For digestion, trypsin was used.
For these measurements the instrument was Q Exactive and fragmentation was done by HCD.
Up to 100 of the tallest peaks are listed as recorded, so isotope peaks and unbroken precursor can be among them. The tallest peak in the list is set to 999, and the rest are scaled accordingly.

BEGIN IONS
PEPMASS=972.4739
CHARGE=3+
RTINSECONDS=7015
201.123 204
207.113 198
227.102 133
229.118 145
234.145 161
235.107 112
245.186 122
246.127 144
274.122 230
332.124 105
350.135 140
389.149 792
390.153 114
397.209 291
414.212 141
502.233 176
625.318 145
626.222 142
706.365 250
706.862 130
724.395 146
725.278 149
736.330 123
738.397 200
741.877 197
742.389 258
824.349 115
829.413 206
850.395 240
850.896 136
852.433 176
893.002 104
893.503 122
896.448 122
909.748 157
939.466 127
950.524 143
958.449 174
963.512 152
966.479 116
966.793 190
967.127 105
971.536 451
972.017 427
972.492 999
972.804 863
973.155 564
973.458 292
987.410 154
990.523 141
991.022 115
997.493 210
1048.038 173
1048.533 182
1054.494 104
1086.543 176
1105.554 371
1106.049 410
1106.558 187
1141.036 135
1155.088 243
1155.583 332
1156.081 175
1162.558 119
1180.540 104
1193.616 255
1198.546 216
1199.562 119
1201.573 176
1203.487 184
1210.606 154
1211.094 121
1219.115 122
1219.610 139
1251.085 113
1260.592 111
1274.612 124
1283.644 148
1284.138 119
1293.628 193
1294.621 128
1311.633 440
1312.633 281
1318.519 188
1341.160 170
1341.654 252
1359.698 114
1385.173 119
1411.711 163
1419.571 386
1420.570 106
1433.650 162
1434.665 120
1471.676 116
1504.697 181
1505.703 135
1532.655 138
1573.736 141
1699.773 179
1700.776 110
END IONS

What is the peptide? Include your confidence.
FSDEQVDDILRDAPIDKEGFLDYSK
Est. probability: 99%

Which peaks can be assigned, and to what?
207.113 a2 | 234.145 y2 | 235.107 b2 | 332.124 b3-H2O | 350.135 b3 | 397.209 y3 | 625.318 y5 | 706.365 y12^2+ | 706.862 y12^2+ iso1 | 741.877 y13^2+ | 829.413 y7 | 958.449 y8 | 966.479 precursor-H2O^3+ | 966.793 precursor-NH3^3+ | 967.127 precursor-NH3^3+ iso1 | 990.523 y17^2+ | 991.022 y17^2+ iso1 | 1048.038 y18^2+ | 1048.533 y18^2+ iso1 | 1086.543 y9 | 1105.554 y19^2+ | 1106.049 y19^2+ iso1 | 1106.558 y19^2+ iso2 | 1155.088 y20^2+ | 1155.583 y20^2+ iso1 | 1156.081 y20^2+ iso2 | 1201.573 y10 | 1210.606 y21-NH3^2+ | 1219.115 y21^2+ | 1219.610 y21^2+ iso1 | 1274.612 y22-H2O^2+ | 1283.644 y22^2+ | 1284.138 y22^2+ iso1 | 1341.160 y23^2+ | 1341.654 y23^2+ iso1 | 1411.711 y12 | 1433.650 b12 | 1434.665 b12 iso1 | 1504.697 b13 | 1505.703 b13 iso1

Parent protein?
EF-hand domain-containing protein (NEMVEDRAFT_v1g240868, A7RUY1), residues 133 to 157.